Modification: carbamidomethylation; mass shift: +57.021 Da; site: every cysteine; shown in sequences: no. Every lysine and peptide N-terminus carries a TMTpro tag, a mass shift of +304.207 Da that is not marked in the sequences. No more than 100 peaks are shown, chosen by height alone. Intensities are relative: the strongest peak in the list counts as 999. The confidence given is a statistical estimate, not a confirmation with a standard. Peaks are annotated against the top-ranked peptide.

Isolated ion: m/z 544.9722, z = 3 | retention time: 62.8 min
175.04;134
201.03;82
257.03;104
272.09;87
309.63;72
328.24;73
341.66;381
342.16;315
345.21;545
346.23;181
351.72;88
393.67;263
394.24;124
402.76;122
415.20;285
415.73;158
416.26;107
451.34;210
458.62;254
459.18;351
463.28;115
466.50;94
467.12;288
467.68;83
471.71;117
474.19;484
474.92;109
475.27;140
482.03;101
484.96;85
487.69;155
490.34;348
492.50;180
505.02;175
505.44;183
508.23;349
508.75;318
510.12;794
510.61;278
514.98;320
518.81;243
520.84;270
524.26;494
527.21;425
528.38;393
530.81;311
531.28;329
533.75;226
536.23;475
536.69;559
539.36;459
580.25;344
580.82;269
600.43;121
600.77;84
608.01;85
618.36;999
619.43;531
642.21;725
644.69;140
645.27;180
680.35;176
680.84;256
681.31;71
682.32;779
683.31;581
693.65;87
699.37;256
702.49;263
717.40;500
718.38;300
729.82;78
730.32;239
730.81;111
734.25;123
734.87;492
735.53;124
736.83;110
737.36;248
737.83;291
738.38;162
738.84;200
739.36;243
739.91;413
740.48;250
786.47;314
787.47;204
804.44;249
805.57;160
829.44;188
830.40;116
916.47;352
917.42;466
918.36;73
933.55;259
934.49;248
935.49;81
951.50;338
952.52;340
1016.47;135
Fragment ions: y1 at 175.04, y3 at 345.21, y4 at 474.19, y6 at 682.32, y6++ at 341.66, y7 at 829.44, y7++ at 415.20, y8 at 916.47, y8++ at 459.18, y9++ at 508.23, y11++ at 600.77, b3 at 618.36, b3++ at 309.63, b4 at 717.40, b5 at 804.44, b6 at 951.50, b8++ at 580.25, b9++ at 645.27, b10++ at 680.84, b11++ at 729.82, y3-NH3 at 328.24, b4-H2O at 699.37, b5-H2O at 786.47, b6-H2O at 933.55, b3 isotope at 619.43, b4 isotope at 718.38, b5-H2O isotope at 787.47, b5 isotope at 805.57, y7 isotope at 830.40
Sequences that fit:
1. EAIVSFHAEAVR - 99%
Modified residues: only the fixed ones
Precursor error: -0.5 ppm
Explained intensity: 35%
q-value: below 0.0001
Protein: Malonyl CoA-acyl carrier protein transacylase (KY5_7338, A0A291QLG2)
Location: 3603-3614
Taxon: Streptomyces formicae
Measured neutral mass: 1631.895 Da

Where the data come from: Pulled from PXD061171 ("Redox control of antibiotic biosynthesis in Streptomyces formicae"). Organism of origin: Streptomyces formicae. The sample: material: whole-cell biomass; medium: SFM agar; time: 5 days growth. Proteolytic enzyme: trypsin. Data were collected with CID fragmentation on Orbitrap Eclipse. MS2 resolution: low (0.5 m/z tolerance).